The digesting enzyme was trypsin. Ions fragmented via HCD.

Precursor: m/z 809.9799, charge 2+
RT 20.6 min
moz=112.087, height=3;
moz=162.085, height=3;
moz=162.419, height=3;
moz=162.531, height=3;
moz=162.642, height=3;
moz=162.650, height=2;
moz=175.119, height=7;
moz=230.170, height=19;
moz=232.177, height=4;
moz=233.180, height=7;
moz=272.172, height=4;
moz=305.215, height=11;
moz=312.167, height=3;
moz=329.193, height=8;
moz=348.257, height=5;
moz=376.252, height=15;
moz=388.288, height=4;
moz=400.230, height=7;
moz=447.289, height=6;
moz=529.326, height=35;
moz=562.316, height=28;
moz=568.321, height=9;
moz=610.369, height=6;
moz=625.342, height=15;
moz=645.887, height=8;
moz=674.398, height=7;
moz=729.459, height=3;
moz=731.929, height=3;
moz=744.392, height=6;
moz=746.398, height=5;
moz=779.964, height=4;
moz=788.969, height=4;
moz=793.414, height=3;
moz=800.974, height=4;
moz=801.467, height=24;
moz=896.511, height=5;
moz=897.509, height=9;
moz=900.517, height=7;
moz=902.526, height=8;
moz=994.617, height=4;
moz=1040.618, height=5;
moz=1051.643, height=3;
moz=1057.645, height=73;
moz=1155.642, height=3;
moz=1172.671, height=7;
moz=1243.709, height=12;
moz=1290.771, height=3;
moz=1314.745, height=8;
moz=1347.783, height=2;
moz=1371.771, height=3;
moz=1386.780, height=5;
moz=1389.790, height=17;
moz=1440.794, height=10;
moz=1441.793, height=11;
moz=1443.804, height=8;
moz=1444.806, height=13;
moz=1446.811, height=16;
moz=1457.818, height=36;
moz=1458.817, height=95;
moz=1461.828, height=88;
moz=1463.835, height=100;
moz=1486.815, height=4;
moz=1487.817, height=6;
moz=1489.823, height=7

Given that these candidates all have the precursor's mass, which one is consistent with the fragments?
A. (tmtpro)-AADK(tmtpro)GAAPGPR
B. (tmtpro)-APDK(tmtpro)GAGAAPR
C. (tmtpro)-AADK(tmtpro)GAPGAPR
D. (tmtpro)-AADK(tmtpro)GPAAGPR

D ((tmtpro)-AADK(tmtpro)GPAAGPR). Count the b and y ions that match: 18 for A, 6 for B, 17 for C and 20 for D.

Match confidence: 99%
Peak annotations: immonium R-NH3 112.087, y1 175.119, y2 272.172, tag ion 305.215, y3-NH3 312.167, y3 329.193, a1 348.257, b1 376.252, y4 400.230, b2 447.289, y8(2+) 529.326, b3 562.316, y6 568.321, b7(2+) 610.369, y7 625.342, b8(2+) 645.887, b9(2+) 674.398, prec-H2O(2+) 800.974, prec-NH3(2+) 801.467, b4 994.617, y8-NH3 1040.618, b5 1051.643, y8 1057.645, y9-NH3 1155.642, y9 1172.671, y10 1243.709, b8 1290.771, b9 1347.783